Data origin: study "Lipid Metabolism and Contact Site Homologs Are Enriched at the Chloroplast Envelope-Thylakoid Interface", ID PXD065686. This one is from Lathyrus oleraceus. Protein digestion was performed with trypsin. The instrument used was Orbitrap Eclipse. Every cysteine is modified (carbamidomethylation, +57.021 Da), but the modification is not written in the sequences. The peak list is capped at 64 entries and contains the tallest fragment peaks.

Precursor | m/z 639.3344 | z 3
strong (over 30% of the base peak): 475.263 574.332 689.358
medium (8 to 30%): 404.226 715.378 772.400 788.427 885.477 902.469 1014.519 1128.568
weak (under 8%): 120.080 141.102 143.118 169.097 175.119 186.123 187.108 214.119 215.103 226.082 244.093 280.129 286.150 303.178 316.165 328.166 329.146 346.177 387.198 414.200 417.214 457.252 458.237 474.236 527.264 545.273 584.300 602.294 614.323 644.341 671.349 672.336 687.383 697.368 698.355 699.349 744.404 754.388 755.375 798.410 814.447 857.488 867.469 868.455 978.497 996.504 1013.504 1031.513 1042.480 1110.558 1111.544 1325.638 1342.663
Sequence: APFTQGLGLENVDVATQR [99%]
PTMs: none | Elemental formula: C83H134N24O28 | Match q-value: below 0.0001 | Protein: dihydrolipoyl dehydrogenase (KIW84_040884, A0A9D4X8H0) | Location: 356-373 | Organism: Pisum sativum
Fragment assignments: 120.080: F immonium, 141.102: a_2, 169.097: b_2, 175.119: y_1, 186.123: NV-CO internal, 187.108: VD-CO internal, 214.119: NV internal, 215.103: VD internal, 226.082: EN-H2O internal, 244.093: EN internal, 286.150: y_2-NH3, 303.178: y_2, 316.165: b_3, 328.166: PFT-H2O internal, 329.146: NVD internal, 346.177: PFT internal, 387.198: y_3-NH3, 404.226: y_3, 414.200: GLEN internal, 417.214: b_4, 457.252: y_4-H2O, 458.237: y_4-NH3, 474.236: PFTQ internal, 475.263: y_4, 527.264: b_5-H2O, 545.273: b_5, 574.332: y_5, 602.294: b_6, 644.341: PFTQGL internal, 671.349: y_6-H2O, 672.336: y_6-NH3, 687.383: a_7, 689.358: y_6, 697.368: b_7-H2O, 698.355: b_7-NH3, 715.378: b_7, 744.404: a_8, 754.388: b_8-H2O, 755.375: b_8-NH3, 772.400: b_8, 788.427: y_7, 857.488: a_9, 867.469: b_9-H2O, 868.455: b_9-NH3, 885.477: b_9, 902.469: y_8, 1013.504: y_9-H2O, 1014.519: b_10, 1031.513: y_9, 1110.558: b_11-H2O, 1111.544: b_11-NH3, 1128.568: b_11, 1325.638: b_13-NH3, 1342.663: b_13